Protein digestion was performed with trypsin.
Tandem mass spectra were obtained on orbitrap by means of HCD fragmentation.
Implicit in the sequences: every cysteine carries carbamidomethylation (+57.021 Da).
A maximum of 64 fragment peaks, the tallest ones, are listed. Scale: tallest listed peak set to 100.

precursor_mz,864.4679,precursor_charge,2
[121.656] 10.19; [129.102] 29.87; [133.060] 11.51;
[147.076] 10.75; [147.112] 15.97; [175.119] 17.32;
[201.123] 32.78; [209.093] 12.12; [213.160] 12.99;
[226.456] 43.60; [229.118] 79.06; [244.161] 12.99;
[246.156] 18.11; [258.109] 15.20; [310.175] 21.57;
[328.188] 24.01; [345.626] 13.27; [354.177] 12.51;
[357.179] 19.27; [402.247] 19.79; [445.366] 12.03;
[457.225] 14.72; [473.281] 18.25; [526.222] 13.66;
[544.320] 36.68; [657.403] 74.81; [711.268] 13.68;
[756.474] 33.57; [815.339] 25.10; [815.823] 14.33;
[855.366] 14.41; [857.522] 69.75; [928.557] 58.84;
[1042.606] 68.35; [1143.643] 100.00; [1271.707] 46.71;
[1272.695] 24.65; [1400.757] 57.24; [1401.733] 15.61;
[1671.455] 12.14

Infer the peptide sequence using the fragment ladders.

Precursor at m/z 864.4679 and 2+, hence neutral mass 1726.921 Da.

Starting from water plus a proton (19.018), the y series reads from the C-terminus:
y1 175.119: +156.101 = R
y2 246.156: +71.037 = A
y? 402.247: +156.091 = a mass that would fit R, or G + V
y? 473.281: +71.034 = A
y? 544.320: +71.039 = A
y? 657.403: +113.083 = L/I
y? 756.474: +99.071 = V
y? 857.522: +101.048 = T
y? 928.557: +71.035 = A
y? 1042.606: +114.049 = N
y? 1143.643: +101.037 = T
y? 1271.707: +128.064 = Q
y? 1400.757: +129.050 = E
Difference between MH+ and the last y ion: 327.17 = an open gap

Reading the b ions from the N-terminus, with a proton (1.007) as the start:
b2 229.118: +228.111 = a mass that would fit D + L/I, or E + V, or M + P
b3 328.188: +99.070 = V
b4 457.225: +129.037 = E

That gives (228.111 Da)VEQTNATVLAA(156.091 Da)AR; these steps do not settle the rest. L is written for L/I.

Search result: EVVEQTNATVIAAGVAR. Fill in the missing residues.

228.111: EV, 228.111 by calculation
156.091: GV, 156.090 by calculation
Its calculated mass is 1726.921 Da, and the precursor gives 1726.921.

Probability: 0.99
Peak labels:
175.119 y1
246.156 y2
402.247 y4
473.281 y5
544.320 y6
657.403 y7
756.474 y8
857.522 y9
928.557 y10
1042.606 y11
1143.643 y12
1271.707 y13
1400.757 y14
229.118 b2
328.188 b3
457.225 b4
310.175 b3-H2O
201.123 a2
213.160 int. VI
258.109 int. EQ
357.179 int. VEQ